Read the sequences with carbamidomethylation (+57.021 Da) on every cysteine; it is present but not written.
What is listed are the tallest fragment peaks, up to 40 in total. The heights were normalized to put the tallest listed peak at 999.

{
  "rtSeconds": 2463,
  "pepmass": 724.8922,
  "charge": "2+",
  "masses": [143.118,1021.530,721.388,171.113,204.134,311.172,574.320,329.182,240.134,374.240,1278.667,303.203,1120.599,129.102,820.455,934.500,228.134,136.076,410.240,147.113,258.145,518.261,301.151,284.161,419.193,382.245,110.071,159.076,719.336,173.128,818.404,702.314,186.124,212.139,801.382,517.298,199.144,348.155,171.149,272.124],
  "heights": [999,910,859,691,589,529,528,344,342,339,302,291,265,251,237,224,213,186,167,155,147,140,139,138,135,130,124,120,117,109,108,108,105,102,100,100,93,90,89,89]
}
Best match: AVGTVSNVFGE[Methyl]AVGK
Probability correct: 90%
Modified residues: methylation on E11; Mass error: +1.9 ppm; Backbone bonds with an ion: 13 of 14; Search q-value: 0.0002; Neutral mass: 1447.770 Da; Residues whose order the peaks leave open: A1-V2
Marked peaks:
m/z 143.118: a2
m/z 1021.530: y10
m/z 721.388: y7
m/z 171.113: b2
m/z 204.134: y2
m/z 311.172: b4-18
m/z 574.320: y6
m/z 329.182: b4
m/z 240.134: int(VGT-18)
m/z 374.240: y4
m/z 1278.667: y13
m/z 303.203: y3
m/z 1120.599: y11
m/z 129.102: y1-18
m/z 820.455: y8
m/z 934.500: y9
m/z 228.134: b3
m/z 410.240: b5-18
m/z 147.113: y1
m/z 258.145: int(VGT)
m/z 301.151: int(VSN)
m/z 419.193: int(FGE[Methyl]A)
m/z 159.076: int(GT)
m/z 186.124: y2-18
m/z 517.298: y5
m/z 348.155: int(FGE[Methyl])
m/z 272.124: int(GE[Methyl]A)

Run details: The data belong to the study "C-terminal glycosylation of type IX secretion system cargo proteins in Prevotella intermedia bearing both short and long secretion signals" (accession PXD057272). Source species: Prevotella intermedia ATCC 25611 = DSM 20706. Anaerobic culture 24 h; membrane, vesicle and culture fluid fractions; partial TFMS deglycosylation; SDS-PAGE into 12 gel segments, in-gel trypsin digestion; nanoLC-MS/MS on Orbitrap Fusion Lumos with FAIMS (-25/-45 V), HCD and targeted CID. Experimental condition: strain: ATCC 25611; medium: brain-heart infusion and tryptic soy broth with hemin, vitamin K and cysteine; time: 24 h growth. The proteins had been digested by trypsin. Data acquired on Orbitrap Fusion Lumos.